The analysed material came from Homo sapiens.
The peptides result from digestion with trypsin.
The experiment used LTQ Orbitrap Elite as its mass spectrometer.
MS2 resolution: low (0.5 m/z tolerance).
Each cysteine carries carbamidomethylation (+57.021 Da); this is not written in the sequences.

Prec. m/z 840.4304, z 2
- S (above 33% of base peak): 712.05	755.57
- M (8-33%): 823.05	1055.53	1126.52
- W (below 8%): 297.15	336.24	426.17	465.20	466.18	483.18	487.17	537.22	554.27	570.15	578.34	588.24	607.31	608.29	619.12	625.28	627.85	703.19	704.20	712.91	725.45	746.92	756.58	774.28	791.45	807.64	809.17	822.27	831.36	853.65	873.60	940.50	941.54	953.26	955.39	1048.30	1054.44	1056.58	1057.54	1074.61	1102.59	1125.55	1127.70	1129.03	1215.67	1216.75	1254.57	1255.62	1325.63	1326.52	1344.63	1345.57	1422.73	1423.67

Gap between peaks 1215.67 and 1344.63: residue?
The spacing of 128.96 matches glutamate (E), whose residue mass is 129.04.

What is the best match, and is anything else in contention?
- GLSPAQADSQFLENAK[Label:2H(4)] [99%]

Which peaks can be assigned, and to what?
712.05: y13 2+, 755.57: y14 2+, 1126.52: y10, 1055.53: y9, 1127.70: y10 iso1, 940.50: y8, 1056.58: y9 iso1, 1254.57: y11, 465.20: y4, 725.45: y6, 578.34: y5, 1215.67: b12, 1255.62: y11 iso1, 941.54: y8 iso1, 955.39: b10, 627.85: y11 2+, 1344.63: b13, 1074.61: a11, 1422.73: y13, 1423.67: y13 iso1, 336.24: y3, 1345.57: b13 iso1, 1216.75: b12 iso1, 466.18: y4 iso1

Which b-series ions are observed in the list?
b10, b12 and b13.

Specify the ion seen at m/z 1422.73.
The peak at m/z 1422.73 is assigned to y13, which represents the last 13 residues (PAQADSQFLENAK), charge 1+.